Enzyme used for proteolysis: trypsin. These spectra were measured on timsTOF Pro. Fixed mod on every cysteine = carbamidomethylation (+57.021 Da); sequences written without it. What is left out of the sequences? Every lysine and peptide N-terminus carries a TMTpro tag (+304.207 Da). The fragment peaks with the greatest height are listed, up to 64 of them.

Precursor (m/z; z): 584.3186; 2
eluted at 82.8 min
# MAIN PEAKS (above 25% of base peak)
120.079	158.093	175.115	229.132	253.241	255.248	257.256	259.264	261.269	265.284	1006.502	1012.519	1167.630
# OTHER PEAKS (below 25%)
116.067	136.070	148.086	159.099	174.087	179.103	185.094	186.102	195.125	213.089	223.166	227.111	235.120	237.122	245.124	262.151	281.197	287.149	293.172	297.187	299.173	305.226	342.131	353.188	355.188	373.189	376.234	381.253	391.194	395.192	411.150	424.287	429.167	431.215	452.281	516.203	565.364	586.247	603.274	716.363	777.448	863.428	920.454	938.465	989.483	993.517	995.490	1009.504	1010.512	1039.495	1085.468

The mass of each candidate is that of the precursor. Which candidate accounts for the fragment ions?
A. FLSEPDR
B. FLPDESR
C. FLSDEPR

B; FLPDESR. Looking at matched b and y ions, we get 5 for A, 8 for B and 5 for C.

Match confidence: near certain, 98%
Ion assignments: imm F 120.079, y1-NH3 158.093, y2-NH3 245.124, y2 262.151, y3-H2O 373.189, y3 391.194, a1 424.287, b1 452.281, b2 565.364, y5-NH3 586.247, y5 603.274, y6 716.363, b4 777.448, b6 993.517, parent 1167.630